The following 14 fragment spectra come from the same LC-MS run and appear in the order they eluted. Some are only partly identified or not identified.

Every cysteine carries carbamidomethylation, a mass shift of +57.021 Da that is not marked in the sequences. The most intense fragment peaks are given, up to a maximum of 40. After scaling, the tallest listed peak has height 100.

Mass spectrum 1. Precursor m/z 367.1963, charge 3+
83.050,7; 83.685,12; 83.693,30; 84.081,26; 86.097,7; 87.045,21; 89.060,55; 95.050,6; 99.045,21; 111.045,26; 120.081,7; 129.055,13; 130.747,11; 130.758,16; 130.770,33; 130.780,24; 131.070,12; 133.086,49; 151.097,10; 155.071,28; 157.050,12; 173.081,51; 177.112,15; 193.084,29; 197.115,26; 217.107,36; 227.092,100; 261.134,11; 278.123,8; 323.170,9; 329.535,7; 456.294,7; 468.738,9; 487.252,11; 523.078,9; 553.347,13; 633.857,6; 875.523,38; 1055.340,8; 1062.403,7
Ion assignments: nothing assigned
Best candidate: no peptide assigned
Measured neutral mass: 1098.567 Da

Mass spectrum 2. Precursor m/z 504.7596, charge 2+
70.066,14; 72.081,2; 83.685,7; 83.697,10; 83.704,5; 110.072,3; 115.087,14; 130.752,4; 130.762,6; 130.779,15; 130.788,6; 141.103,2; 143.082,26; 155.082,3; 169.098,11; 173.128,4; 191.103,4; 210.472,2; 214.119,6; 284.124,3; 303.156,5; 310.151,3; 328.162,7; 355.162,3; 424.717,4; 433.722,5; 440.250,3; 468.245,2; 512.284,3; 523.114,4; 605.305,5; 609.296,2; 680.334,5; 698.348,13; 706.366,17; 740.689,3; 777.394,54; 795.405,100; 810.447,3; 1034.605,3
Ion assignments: y2 +TA (191.10) | y3 +H (328.16) | y5 +AL (512.28) | y7 +GE (698.35) | y8 +P (795.41) | y9++ +A (433.72) | b2 +AA (143.08) | b3 +A (214.12) | y3-H2O (310.15) | y7-H2O (680.33) | y8-H2O (777.39) | y9-H2O++ (424.72) | a2 (115.09) | int AP-CO (141.10) | int PG (155.08) | int AP (169.10) | int PGE (284.12) | int APGE (355.16) | int PGEAL (468.25) | int PGEALH (605.31) | P immonium (70.07) | H immonium (110.07)
Best candidate: AAAPGEALHTA (almost certain)
Calculated mass: 1007.5036 Da; Measured neutral mass: 1007.505 Da; Order not shown by the fragments: G5-E6, A7-L8, T10-A11

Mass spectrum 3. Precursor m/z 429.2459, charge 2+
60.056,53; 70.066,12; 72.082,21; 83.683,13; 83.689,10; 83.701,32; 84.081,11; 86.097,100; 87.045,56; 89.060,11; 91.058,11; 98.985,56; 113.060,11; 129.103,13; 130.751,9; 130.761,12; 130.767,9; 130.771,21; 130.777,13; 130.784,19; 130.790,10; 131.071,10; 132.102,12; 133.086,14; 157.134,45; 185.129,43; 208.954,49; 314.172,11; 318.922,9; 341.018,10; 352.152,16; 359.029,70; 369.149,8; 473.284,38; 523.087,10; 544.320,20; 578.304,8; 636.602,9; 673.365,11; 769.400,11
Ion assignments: y1 +L (132.10) | y5 (473.28) | y6 +A (544.32) | y7 +E (673.37) | b2 +LA (185.13) | b3 +E (314.17) | a2 (157.13) | L/I immonium (86.10)
Best candidate: LAEAGGRAL (more likely than not)
Measured neutral mass: 856.477 Da

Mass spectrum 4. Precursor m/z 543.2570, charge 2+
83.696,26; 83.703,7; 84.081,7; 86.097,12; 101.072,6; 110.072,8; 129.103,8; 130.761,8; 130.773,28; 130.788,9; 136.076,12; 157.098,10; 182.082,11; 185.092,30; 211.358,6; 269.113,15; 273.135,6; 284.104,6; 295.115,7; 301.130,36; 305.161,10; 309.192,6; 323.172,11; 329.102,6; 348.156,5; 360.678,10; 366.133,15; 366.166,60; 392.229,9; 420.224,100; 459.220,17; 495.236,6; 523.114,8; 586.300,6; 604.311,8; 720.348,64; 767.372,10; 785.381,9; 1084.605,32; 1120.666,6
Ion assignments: y1 +Y (182.08) | y2 +S (269.11) | y3 +P (366.17) | y7 (785.38) | b2 +YH (301.13) | b4 +PP (495.24) | b6 +PQ (720.35) | b6++ (360.68) | y3-H2O (348.16) | y7-H2O (767.37) | a2 (273.14) | int PPQ (323.17) | int PPPQ (420.22) | int PPPQPS (604.31) | Q immonium (101.07) | H immonium (110.07) | Y immonium (136.08)
Best candidate: YHPPPQPSY (almost certain)
Calculated mass: 1084.4978 Da; Measured neutral mass: 1084.499 Da; Order not shown by the fragments: Y1-H2, P5-Q6

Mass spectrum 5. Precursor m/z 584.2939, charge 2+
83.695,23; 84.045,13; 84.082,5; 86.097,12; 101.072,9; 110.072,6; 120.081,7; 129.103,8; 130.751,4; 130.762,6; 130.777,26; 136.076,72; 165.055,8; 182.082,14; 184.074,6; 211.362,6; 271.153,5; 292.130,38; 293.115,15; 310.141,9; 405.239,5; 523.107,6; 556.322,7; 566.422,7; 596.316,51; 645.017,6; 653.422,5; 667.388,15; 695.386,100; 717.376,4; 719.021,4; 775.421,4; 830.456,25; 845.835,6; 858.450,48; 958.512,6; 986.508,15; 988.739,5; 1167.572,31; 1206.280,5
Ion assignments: y1 +Y (182.08) | y2 +Q (310.14) | b2 +NR (271.15) | b5 +PVE (596.32) | b6 +V (695.39) | b7 +Y (858.45) | b8 +Q (986.51) | y2-H2O (292.13) | y2-NH3 (293.12) | a6 (667.39) | a7 (830.46) | a8 (958.51) | E-H2O immonium (84.05) | Q immonium (101.07) | Y immonium (136.08)
Best candidate: NRPVEVYQY (highly likely)
Calculated mass: 1166.5720 Da; Measured neutral mass: 1166.573 Da; Order not shown by the fragments: N1-R2, P3-E5

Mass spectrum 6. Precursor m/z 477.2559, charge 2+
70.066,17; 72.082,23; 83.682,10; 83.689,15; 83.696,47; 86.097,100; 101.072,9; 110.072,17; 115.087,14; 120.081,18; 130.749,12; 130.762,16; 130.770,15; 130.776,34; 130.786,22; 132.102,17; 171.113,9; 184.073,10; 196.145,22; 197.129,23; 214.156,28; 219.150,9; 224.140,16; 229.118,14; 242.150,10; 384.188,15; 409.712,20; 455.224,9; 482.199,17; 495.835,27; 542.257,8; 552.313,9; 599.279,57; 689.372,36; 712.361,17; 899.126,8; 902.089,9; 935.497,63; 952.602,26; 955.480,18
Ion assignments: y3 +HEV (384.19) | y4 +A (455.22) | y5 +S (542.26) | y6 +G (599.28) | y7 +L (712.36) | b2 +QL (242.15) | y2-H2O (229.12) | b2-H2O (224.14) | b6-H2O (552.31) | b7-H2O (689.37) | b8-H2O++ (409.71) | a1 (101.07) | a2 (214.16) | int LG (171.11) | V immonium (72.08) | L/I immonium (86.10) | H immonium (110.07)
Best candidate: QLLGSAHEV (almost certain)
Calculated mass: 952.4978 Da; Measured neutral mass: 952.497 Da; Order not shown by the fragments: Q1-L2, H7-V9

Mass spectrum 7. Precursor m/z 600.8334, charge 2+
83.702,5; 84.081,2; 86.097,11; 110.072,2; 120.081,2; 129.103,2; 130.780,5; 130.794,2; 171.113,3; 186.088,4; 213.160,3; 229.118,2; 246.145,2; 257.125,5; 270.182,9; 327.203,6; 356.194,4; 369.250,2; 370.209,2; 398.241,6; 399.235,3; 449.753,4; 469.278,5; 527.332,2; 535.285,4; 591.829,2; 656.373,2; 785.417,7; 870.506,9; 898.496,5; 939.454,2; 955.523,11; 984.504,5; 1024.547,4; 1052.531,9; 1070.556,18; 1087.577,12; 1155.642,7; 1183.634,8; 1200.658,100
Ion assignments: y2 +NL (246.15) | b3 +REI (399.24) | b4 +K (527.33) | b5 +E (656.37) | b6 +E (785.42) | b7 +I (898.50) | b7++ (449.75) | b8 +G (955.52) | b9++ +N (535.29) | y2-NH3 (229.12) | y4-H2O (398.24) | b9-NH3 (1052.53) | a7 (870.51) | parent-H2O++ (591.83) | parent (1200.66) | K-NH3 immonium (84.08) | L/I immonium (86.10)
Best candidate: REIKEEIGNL (almost certain)
Calculated mass: 1199.6510 Da; Measured neutral mass: 1199.652 Da; Order not shown by the fragments: R1-I3

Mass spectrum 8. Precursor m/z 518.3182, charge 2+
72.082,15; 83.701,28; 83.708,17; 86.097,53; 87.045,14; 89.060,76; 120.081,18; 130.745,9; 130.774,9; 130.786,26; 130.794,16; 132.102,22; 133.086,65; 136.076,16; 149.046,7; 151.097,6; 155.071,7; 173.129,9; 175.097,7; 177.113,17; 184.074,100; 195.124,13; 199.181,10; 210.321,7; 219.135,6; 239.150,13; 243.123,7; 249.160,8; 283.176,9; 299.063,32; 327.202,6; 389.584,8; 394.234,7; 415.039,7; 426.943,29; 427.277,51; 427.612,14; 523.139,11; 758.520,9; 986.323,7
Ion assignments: nothing assigned
Best candidate: unknown
Measured neutral mass: 1034.622 Da

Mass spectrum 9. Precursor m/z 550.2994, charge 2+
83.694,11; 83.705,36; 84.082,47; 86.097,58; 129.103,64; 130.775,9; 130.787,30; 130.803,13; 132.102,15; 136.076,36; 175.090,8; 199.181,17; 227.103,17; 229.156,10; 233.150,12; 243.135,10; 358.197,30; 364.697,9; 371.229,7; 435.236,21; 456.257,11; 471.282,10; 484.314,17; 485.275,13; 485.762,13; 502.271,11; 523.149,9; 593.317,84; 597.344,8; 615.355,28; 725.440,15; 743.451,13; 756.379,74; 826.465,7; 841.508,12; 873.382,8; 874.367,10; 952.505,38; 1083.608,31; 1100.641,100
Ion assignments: nothing assigned
Best candidate: no confident match
Measured neutral mass: 1098.584 Da

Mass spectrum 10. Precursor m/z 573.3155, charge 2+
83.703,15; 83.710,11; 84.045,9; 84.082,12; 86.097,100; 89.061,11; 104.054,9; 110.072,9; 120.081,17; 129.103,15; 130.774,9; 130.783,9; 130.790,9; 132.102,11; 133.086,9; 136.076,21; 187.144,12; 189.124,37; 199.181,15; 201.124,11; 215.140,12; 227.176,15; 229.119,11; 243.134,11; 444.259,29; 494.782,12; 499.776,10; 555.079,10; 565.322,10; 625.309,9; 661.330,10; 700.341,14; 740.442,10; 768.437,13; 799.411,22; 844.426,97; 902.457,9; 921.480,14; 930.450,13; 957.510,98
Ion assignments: y2 +VA (189.12) | b8 (844.43) | b9 +I (957.51) | int EV-CO (201.12) | int EV (229.12) | E-H2O immonium (84.05) | K-NH3 immonium (84.08) | L/I immonium (86.10) | M immonium (104.05)
Best candidate: KLMDEVAGIVA (about even)
Measured neutral mass: 1144.616 Da

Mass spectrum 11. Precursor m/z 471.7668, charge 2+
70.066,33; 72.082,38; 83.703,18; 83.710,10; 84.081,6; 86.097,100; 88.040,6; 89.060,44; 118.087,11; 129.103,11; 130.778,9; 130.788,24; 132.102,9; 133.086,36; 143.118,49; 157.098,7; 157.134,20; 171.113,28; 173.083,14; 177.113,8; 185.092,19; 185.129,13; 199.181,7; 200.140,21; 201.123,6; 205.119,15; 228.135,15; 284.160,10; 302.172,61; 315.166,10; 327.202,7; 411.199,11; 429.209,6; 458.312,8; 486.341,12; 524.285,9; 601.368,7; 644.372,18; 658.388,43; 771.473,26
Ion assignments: y1 +V (118.09) | y2 +S (205.12) | y3 +P (302.17) | b2 +NL (228.14) | b4 +NS (429.21) | y3-H2O (284.16) | b4-H2O (411.20) | b5-H2O (524.29) | a2 (200.14) | int PS-CO (157.10) | int PS (185.09) | int SI (201.12) | int LNS (315.17) | P immonium (70.07) | V immonium (72.08) | L/I immonium (86.10)
Best candidate: NLNSIVPSV (highly likely)
Calculated mass: 941.5182 Da; Measured neutral mass: 941.519 Da; Order not shown by the fragments: N1-L2, N3-S4, I5-V6

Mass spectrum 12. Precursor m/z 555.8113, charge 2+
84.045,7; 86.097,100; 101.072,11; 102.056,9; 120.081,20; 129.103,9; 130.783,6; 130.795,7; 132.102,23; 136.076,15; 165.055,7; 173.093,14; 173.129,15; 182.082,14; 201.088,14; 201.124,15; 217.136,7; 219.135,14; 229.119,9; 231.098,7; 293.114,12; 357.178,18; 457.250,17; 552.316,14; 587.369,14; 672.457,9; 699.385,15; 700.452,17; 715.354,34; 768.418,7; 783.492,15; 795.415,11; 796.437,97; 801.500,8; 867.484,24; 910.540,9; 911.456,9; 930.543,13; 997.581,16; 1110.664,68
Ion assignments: y1 +L (132.10) | y2 +S (219.14) | y9 (910.54) | b2 +AE (201.09) | y2-H2O (201.12) | a2 (173.09) | E-H2O immonium (84.05) | L/I immonium (86.10) | E immonium (102.06)
Best candidate: AEAIIHGLSSL (highly likely)
Calculated mass: 1109.6081 Da; Measured neutral mass: 1109.608 Da; Order not shown by the fragments: A1-E2, A3-S9

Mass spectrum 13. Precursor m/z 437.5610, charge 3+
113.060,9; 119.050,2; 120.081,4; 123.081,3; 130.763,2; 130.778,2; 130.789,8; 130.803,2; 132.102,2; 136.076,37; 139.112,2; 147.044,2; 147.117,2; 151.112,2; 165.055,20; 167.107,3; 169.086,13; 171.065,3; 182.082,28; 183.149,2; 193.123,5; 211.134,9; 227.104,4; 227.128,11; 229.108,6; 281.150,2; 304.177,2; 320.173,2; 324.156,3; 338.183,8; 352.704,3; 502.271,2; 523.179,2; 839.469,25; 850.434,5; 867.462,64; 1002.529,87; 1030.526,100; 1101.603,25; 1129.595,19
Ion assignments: y1 +Y (182.08) | y2 +V (281.15) | b4++ (304.18) | b5++ +P (352.70) | b6 +Y (867.46) | b7 +Y (1030.53) | b8 +V (1129.60) | b6-NH3 (850.43) | a6 (839.47) | a7 (1002.53) | a8 (1101.60) | F immonium (120.08) | Y immonium (136.08)
Best candidate: RRFFPYYVY (highly likely)
Calculated mass: 1309.6608 Da; Measured neutral mass: 1309.661 Da; Order not shown by the fragments: R1-F4

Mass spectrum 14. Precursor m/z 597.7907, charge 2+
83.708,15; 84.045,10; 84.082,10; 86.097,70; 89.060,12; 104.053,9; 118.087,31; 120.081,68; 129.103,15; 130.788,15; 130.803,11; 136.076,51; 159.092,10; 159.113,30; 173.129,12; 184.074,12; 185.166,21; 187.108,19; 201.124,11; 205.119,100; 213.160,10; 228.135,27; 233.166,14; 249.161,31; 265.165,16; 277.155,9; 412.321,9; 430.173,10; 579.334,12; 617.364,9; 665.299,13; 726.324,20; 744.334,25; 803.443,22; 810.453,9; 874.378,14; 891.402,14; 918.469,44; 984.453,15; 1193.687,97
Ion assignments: y1 +V (118.09) | y2 +S (205.12) | b2 +VQ (228.14) | b6 (744.33) | b7 +F (891.40) | y2-H2O (187.11) | b6-H2O (726.32) | b7-NH3 (874.38) | int WEN (430.17) | E-H2O immonium (84.05) | F immonium (120.08) | W immonium (159.09)
Best candidate: VQWENSFVSV (highly likely)
Calculated mass: 1193.5717 Da; Measured neutral mass: 1193.567 Da; Order not shown by the fragments: V1-Q2, W3-S6

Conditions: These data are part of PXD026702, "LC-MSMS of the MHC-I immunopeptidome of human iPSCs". Taxonomy: Homo sapiens. The study profiles MHC class I-presented peptides of human induced pluripotent stem cells to find pluripotency-associated peptides that could serve as shared tumor-specific antigens. Three iPSC lines were analysed either untreated or after interferon gamma treatment to raise MHC-I levels, each in two technical injections. The sample: strain: hiPSC22; material: cells; treatment: interferon gamma; dose: 40 ng/mL; time: 72 hours; extract: MHC class I immunoprecipitation (W6/32). No protease was used to prepare these peptides. The mass spectrometer used for acquisition was Q Exactive HF.